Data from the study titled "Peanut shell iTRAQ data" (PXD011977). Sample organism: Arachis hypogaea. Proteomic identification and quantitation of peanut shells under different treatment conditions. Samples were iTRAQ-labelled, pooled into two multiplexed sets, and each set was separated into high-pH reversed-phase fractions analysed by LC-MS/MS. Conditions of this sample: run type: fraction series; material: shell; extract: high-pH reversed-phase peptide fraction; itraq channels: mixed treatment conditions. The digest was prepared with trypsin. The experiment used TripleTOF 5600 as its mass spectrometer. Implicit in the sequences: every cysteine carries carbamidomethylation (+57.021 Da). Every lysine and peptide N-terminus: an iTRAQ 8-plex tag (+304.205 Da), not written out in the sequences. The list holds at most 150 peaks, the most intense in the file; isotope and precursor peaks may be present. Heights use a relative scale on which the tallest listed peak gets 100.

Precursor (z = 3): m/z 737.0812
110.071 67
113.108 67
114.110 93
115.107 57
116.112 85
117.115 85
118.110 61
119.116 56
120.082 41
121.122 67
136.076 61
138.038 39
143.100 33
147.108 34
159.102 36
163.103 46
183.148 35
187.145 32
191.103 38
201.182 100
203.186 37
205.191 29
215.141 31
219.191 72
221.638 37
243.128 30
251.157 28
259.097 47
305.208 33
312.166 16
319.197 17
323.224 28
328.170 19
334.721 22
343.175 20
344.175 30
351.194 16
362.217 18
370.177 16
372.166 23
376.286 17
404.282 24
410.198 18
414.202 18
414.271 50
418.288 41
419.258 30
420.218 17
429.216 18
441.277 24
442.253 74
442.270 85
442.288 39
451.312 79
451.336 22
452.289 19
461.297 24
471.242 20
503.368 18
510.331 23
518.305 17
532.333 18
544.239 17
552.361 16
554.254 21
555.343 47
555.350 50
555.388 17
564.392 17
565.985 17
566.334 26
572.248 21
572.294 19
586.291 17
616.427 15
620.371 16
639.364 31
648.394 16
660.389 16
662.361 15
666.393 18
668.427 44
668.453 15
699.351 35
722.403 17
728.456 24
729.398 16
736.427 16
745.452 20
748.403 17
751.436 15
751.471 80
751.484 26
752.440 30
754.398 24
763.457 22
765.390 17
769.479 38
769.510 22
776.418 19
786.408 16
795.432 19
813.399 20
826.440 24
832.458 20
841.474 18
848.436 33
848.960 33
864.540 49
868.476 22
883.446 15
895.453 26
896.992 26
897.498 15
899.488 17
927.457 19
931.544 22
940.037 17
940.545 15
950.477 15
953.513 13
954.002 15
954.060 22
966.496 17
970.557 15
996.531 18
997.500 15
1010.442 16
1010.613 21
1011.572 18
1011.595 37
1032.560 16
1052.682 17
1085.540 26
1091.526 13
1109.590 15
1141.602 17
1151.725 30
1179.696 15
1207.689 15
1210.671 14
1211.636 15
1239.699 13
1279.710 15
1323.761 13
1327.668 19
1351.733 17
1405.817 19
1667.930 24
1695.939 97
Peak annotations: imm H = 110.071 | tag reporter = 113.108 | tag reporter = 114.110 | tag reporter = 115.107 | tag reporter = 116.112 | tag reporter = 117.115 | tag reporter = 118.110 | tag reporter = 119.116 | tag reporter = 121.122 | y2+ = 191.103 | b1++ = 221.638 | cleaved tag = 305.208 | internal GRN = 328.170 | b3++ = 334.721 | internal TIE = 344.175 | a1+ = 414.271 | b1+ = 442.270 | internal IEID = 471.242 | b2+ = 555.350 | b8++ = 620.371 | b3+ = 668.427 | b4-H2O+ = 751.471 | b4+ = 769.479 | y8+ = 841.474 | b5-H2O+ = 864.540 | b13++ = 896.992 | b13++ iso1 = 897.498 | b14++ = 953.513 | b6+ = 1011.595 | y10+ = 1085.540 | b8+ = 1239.699 | y12+ = 1327.668 | a12+ = 1667.930 | b12+ = 1695.939
Putative IDs:
- HLLTIEIDEGRNPILAT	99%
PTMs: only the fixed ones
Molecular formula: C91[13C]7H165N26[15N]O30
Error: -9.2 ppm
Intensity explained: 35%
Cleavages seen: 13 of 16
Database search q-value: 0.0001
Order not fixed by the main ion series: G10-N12, A16-T17